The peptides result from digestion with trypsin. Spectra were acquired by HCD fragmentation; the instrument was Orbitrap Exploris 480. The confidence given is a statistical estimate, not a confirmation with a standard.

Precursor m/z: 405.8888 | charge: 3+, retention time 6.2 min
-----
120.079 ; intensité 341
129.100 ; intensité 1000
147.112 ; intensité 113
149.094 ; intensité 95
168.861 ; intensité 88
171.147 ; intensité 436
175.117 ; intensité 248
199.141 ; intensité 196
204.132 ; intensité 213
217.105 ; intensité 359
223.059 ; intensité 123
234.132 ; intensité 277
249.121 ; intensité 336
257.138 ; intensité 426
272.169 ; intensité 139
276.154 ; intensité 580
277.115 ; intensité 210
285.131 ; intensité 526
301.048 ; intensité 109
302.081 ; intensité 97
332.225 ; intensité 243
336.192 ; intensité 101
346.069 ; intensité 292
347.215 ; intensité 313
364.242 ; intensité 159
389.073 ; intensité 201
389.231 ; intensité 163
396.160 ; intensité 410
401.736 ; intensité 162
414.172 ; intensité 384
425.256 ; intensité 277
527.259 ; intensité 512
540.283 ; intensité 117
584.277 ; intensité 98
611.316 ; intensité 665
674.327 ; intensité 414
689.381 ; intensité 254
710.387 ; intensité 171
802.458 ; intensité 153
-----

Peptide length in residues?
Residue count: 11.

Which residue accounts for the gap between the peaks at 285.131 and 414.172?
The gap equals 129.041 and corresponds to glutamate (E), which has a residue mass of 129.043.

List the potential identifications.
HFEIGGDKKGK, 99%

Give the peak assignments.
immonium F (120.079); y1-H2O (129.100); y1 (147.112); y2 (204.132); a2 (257.138); b2 (285.131); y3 (332.225); y7-H2O²⁺ (336.192); b3-H2O (396.160); y8²⁺ (401.736); b3 (414.172); b4 (527.259); b5 (584.277); y7 (689.381); y8 (802.458)

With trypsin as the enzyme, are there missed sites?
2, located after K8 and K9.

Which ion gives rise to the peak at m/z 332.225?
For m/z 332.225, the assignment is y3: the last 3 residues (KGK), charge 1+.